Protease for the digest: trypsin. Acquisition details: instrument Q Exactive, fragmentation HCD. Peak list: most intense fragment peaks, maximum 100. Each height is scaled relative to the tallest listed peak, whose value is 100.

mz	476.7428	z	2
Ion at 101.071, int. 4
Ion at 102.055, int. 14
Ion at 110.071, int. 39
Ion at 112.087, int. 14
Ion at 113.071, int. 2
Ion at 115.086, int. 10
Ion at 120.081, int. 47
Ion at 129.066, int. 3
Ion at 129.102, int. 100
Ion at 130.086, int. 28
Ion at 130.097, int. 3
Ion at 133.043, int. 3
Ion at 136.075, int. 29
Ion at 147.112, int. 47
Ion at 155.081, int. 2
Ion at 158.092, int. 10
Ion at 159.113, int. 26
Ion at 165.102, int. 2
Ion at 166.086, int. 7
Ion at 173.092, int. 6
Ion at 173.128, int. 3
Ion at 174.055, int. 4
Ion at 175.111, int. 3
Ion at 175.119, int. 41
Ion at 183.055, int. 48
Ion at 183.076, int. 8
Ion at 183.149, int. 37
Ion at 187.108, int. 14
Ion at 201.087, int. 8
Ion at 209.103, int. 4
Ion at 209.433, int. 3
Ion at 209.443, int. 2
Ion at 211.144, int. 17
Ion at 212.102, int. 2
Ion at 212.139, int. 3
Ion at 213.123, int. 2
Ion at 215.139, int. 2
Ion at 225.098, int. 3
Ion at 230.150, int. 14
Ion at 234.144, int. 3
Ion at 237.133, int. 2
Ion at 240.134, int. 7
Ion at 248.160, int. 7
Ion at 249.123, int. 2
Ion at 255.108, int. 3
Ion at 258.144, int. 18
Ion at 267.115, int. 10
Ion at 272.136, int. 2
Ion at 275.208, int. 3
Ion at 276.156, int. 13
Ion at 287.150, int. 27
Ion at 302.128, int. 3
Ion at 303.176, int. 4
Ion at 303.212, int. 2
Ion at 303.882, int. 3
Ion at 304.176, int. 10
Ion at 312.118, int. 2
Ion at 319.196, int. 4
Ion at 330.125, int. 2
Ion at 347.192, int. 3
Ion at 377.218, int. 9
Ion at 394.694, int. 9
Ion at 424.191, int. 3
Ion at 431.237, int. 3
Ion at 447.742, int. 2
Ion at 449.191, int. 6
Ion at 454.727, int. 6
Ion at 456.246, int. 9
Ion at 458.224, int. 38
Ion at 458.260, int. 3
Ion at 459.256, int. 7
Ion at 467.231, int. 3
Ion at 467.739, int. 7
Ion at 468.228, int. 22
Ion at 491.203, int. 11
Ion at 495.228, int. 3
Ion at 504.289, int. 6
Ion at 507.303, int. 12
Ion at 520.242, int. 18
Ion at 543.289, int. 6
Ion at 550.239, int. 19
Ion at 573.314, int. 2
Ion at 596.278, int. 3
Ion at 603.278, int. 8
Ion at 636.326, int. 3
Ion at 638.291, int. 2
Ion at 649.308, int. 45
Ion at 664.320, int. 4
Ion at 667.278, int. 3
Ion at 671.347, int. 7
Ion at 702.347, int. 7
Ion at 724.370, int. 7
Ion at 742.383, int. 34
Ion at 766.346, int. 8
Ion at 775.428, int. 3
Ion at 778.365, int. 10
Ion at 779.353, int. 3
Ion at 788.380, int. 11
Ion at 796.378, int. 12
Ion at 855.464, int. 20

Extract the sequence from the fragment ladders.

The precursor at m/z 476.7428, charge 2+, has a neutral mass of 951.471 Da.

From the C-terminus, the y series, with water plus one proton (19.018) as its origin:
y1 175.119: +156.101 = R
y3 449.191: +274.072 = maybe C(+57.02) + N; order not shown
y4 550.239: +101.048 = T
y5 649.308: +99.069 = V
Intact peptide (MH+) less the final y ion: 303.17 = maybe F + R; order not shown

Here is the b series, read from the N-terminus and starting from a proton (1.007):
b2 304.176: +303.169 = maybe F + R; order not shown
b4 504.289: +200.113 = maybe L/I + S, or T + V; order not shown
b5 664.320: +160.031 = C(+57.02)
b6 778.365: +114.045 = N
Last b -> MH+ - H2O (whole peptide): 156.10 = R

The steps fix <gap 303.169>VTC[Carbamidomethyl]NR, where a mass stands for residues that they leave open.

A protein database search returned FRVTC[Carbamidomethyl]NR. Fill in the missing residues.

FR accounts for the 303.169 gap (calc. 303.170).
Total: 951.471 Da calculated, 951.471 Da from the precursor.

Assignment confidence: 0.95
Fragment annotation: imm(F) at 120.08 | y5+ at 649.31 | y1+ at 175.12 | b2-NH3+ at 287.15 | precursor-NH3++ at 468.23 | y4+ at 550.24 | imm(R-NH3) at 112.09 | y6-NH3+ at 788.38 | y1-NH3+ at 158.09 | b2+ at 304.18 | b6+ at 778.37 | y6-NH3++ at 394.69 | precursor-H2O++ at 467.74 | y3+ at 449.19 | b4+ at 504.29 | b5+ at 664.32 | a5+ at 636.33 | imm(C(cam)) at 133.04 | y2-NH3+ at 272.14